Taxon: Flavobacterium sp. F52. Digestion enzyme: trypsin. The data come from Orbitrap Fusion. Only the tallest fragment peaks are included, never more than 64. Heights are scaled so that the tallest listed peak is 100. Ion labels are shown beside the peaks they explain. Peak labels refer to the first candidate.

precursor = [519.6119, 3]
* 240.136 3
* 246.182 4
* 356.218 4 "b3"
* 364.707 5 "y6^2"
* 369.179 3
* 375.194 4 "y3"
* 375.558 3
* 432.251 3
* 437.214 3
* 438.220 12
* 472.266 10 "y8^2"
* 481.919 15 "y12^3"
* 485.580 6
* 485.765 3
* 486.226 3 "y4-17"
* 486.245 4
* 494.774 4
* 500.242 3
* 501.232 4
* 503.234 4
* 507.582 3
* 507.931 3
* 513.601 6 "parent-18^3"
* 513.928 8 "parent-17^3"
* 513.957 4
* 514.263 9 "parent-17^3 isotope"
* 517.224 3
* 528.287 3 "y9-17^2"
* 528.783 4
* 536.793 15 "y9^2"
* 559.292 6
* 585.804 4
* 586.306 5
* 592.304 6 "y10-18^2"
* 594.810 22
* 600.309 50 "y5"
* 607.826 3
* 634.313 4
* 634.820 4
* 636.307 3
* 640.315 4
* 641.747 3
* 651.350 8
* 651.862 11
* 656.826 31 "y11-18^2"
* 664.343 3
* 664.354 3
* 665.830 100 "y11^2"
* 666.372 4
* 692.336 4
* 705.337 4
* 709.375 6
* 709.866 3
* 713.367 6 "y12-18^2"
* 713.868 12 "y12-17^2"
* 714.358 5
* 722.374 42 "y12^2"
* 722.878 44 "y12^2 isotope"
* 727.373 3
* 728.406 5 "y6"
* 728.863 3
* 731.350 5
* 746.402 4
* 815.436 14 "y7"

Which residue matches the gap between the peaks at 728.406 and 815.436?
Here the gap is 87.030, a match for serine (S) with its residue mass of 87.032.

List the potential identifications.
LLEEEKSKPQAER
Probability: 0.99